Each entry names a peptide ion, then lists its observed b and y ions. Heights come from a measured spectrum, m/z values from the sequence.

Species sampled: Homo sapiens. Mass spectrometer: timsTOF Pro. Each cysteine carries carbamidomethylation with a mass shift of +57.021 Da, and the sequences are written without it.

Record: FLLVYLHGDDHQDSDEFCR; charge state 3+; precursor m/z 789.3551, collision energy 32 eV
mz 261.160; h 72; assignment b2+
mz 374.244; h 73; assignment b3+
mz 482.218; h 78; assignment y3+
mz 528.706; h 68; assignment y8++
mz 597.236; h 95; assignment y9++
mz 611.261; h 65; assignment y4+
mz 636.376; h 55; assignment b5+
mz 654.749; h 69; assignment y10++
mz 655.830; h 97; assignment b11++
mz 719.859; h 37; assignment b12++
mz 726.288; h 56; assignment y5+
mz 740.773; h 94; assignment y12++
mz 749.460; h 31; assignment b6+
mz 777.373; h 54; assignment b13++
mz 809.303; h 100; assignment y13++
mz 813.320; h 35; assignment y6+
mz 865.845; h 98; assignment y14++
mz 878.402; h 56; assignment b15++
mz 928.346; h 79; assignment y7+
mz 942.924; h 40; assignment b16++
mz 943.540; h 53; assignment b8+
mz 947.376; h 73; assignment y15++
mz 996.911; h 50; assignment y16++
mz 1053.453; h 58; assignment y17++
mz 1056.405; h 43; assignment y8+
mz 1173.594; h 26; assignment b10+
mz 1193.464; h 33; assignment y9+
mz 1423.518; h 40; assignment y11+
mz 1480.539; h 45; assignment y12+

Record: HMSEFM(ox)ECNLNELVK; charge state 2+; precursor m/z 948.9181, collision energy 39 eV
mz 359.265; h 72; assignment y3+
mz 485.181; h 69; assignment b4+
mz 488.308; h 100; assignment y4+
mz 602.351; h 87; assignment y5+
mz 632.250; h 13; assignment b5+
mz 779.285; h 99; assignment b6+
mz 1118.551; h 47; assignment y9+

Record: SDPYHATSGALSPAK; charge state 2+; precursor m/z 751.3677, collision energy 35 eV
mz 315.203; h 81; assignment y3+
mz 600.241; h 96; assignment b5+
mz 671.278; h 27; assignment b6+
mz 831.457; h 36; assignment y9+
mz 902.494; h 100; assignment y10+
mz 987.417; h 66; assignment b10+
mz 1100.501; h 52; assignment b11+
mz 1187.533; h 11; assignment b12+

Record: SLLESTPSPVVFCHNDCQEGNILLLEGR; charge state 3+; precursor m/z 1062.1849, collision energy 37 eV
mz 314.207; h 100; assignment b3+
mz 443.250; h 51; assignment b4+
mz 631.330; h 38; assignment b6+
mz 815.415; h 48; assignment b8+
mz 1087.510; h 67; assignment y18++
mz 1185.570; h 51; assignment y20++
mz 1277.613; h 28; assignment y22++

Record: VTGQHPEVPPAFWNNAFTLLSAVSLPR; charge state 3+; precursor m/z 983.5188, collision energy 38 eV
mz 272.172; h 46; assignment y2+
mz 385.256; h 61; assignment y3+
mz 472.288; h 56; assignment y4+
mz 523.262; h 58; assignment b5+
mz 571.356; h 27; assignment y5+
mz 630.822; h 63; assignment b12++
mz 642.393; h 57; assignment y6+
mz 729.425; h 61; assignment y7+
mz 751.920; h 79; assignment y14++
mz 780.883; h 50; assignment b14++
mz 842.509; h 100; assignment y8+
mz 844.960; h 47; assignment y15++
mz 848.426; h 51; assignment b8+
mz 873.423; h 94; assignment b16++
mz 918.494; h 57; assignment y16++
mz 955.594; h 50; assignment y9+
mz 1054.023; h 63; assignment b19++
mz 1056.641; h 39; assignment y10+
mz 1113.569; h 53; assignment b11+
mz 1203.710; h 71; assignment y11+
mz 1260.637; h 32; assignment b12+
mz 1274.747; h 40; assignment y12+

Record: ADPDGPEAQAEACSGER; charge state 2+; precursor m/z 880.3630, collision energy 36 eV
mz 399.151; h 48; assignment b4+
mz 448.215; h 55; assignment y4+
mz 456.173; h 50; assignment b5+
mz 679.283; h 19; assignment y6+
mz 682.268; h 18; assignment b7+
mz 753.305; h 39; assignment b8+
mz 808.325; h 28; assignment y7+
mz 879.362; h 27; assignment y8+
mz 881.364; h 100; assignment b9+
mz 952.401; h 13; assignment b10+
mz 1007.421; h 23; assignment y9+
mz 1078.458; h 12; assignment y10+
mz 1361.575; h 7; assignment y13+

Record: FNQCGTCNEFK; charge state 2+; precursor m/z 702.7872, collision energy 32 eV
mz 294.181; h 55; assignment y2+
mz 390.177; h 6; assignment b3+
mz 537.267; h 32; assignment y4+
mz 607.229; h 15; assignment b5+
mz 697.297; h 67; assignment y5+
mz 798.345; h 63; assignment y6+
mz 855.367; h 100; assignment y7+
mz 1015.397; h 54; assignment y8+
mz 1143.456; h 35; assignment y9+

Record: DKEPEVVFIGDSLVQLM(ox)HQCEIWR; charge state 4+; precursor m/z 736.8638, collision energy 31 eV
mz 300.137; h 58; assignment b5++
mz 349.671; h 49; assignment b6++
mz 472.740; h 60; assignment b8++
mz 474.282; h 33; assignment y3+
mz 529.282; h 75; assignment b9++
mz 557.793; h 25; assignment b10++
mz 599.267; h 37; assignment b5+
mz 615.306; h 28; assignment b11++
mz 644.800; h 38; assignment y9++
mz 698.336; h 64; assignment b6+
mz 708.829; h 24; assignment y10++
mz 758.363; h 47; assignment y11++
mz 763.356; h 25; assignment y5+
mz 797.404; h 100; assignment b7+
mz 814.905; h 38; assignment y12++
mz 858.421; h 20; assignment y13++
mz 891.414; h 29; assignment y6+
mz 915.935; h 59; assignment y14++
mz 944.446; h 35; assignment y15++
mz 944.472; h 42; assignment b8+
mz 1000.988; h 61; assignment y16++
mz 1028.473; h 26; assignment y7+
mz 1057.556; h 34; assignment b9+
mz 1074.522; h 57; assignment y17++
mz 1114.578; h 50; assignment b10+
mz 1385.664; h 24; assignment b23++

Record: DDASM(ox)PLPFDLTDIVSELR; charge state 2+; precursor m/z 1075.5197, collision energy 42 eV
mz 288.203; h 87; assignment y2+
mz 504.278; h 100; assignment y4+
mz 536.166; h 99; assignment b5+
mz 603.346; h 59; assignment y5+
mz 633.218; h 72; assignment b6+
mz 716.430; h 47; assignment y6+
mz 746.303; h 60; assignment b7+
mz 831.457; h 20; assignment y7+
mz 932.505; h 45; assignment y8+
mz 990.424; h 93; assignment b9+
mz 1045.589; h 86; assignment y9+
mz 1160.616; h 56; assignment y10+
mz 1404.737; h 54; assignment y12+
mz 1547.693; h 20; assignment b14+
mz 1614.874; h 17; assignment y14+

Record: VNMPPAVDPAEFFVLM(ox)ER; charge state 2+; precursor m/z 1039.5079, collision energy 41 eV
mz 442.212; h 57; assignment b4+
mz 709.370; h 100; assignment b7+
mz 824.397; h 47; assignment b8+
mz 1121.530; h 83; assignment b11+
mz 1369.646; h 76; assignment y11+
mz 1468.714; h 47; assignment y12+
mz 1636.804; h 54; assignment y14+

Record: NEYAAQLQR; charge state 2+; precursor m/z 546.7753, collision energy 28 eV
mz 244.093; h 38; assignment b2+
mz 303.178; h 69; assignment y2+
mz 407.156; h 69; assignment b3+
mz 416.262; h 73; assignment y3+
mz 478.193; h 52; assignment b4+
mz 544.320; h 90; assignment y4+
mz 549.230; h 13; assignment b5+
mz 615.357; h 16; assignment y5+
mz 686.394; h 100; assignment y6+
mz 849.458; h 87; assignment y7+

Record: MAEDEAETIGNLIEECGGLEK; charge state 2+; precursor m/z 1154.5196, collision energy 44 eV
mz 447.154; h 62; assignment b4+
mz 503.282; h 38; assignment y5+
mz 576.197; h 58; assignment b5+
mz 647.234; h 78; assignment b6+
mz 663.313; h 59; assignment y6+
mz 776.277; h 74; assignment b7+
mz 877.324; h 44; assignment b8+
mz 921.398; h 70; assignment y8+
mz 990.408; h 84; assignment b9+
mz 1034.482; h 100; assignment y9+
mz 1147.566; h 60; assignment y10+
mz 1161.473; h 43; assignment b11+
mz 1261.609; h 52; assignment y11+
mz 1274.557; h 34; assignment b12+
mz 1318.631; h 73; assignment y12+
mz 1516.684; h 11; assignment b14+

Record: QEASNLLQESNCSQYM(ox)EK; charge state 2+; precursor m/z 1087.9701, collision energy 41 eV
mz 329.146; h 81; assignment b3+
mz 416.178; h 100; assignment b4+
mz 423.191; h 95; assignment y3+
mz 586.254; h 73; assignment y4+
mz 643.305; h 63; assignment b6+
mz 756.389; h 24; assignment b7+
mz 801.345; h 65; assignment y6+
mz 884.447; h 68; assignment b8+
mz 1013.490; h 43; assignment b9+
mz 1075.418; h 56; assignment y8+
mz 1291.493; h 50; assignment y10+

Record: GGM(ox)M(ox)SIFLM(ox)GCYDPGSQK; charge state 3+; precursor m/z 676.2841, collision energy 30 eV
mz 362.203; h 100; assignment y3+
mz 419.225; h 67; assignment y4+
mz 609.237; h 57; assignment b6+
mz 756.305; h 67; assignment b7+
mz 794.368; h 60; assignment y7+
mz 869.390; h 56; assignment b8+
mz 883.383; h 77; assignment y15++
mz 956.901; h 93; assignment y16++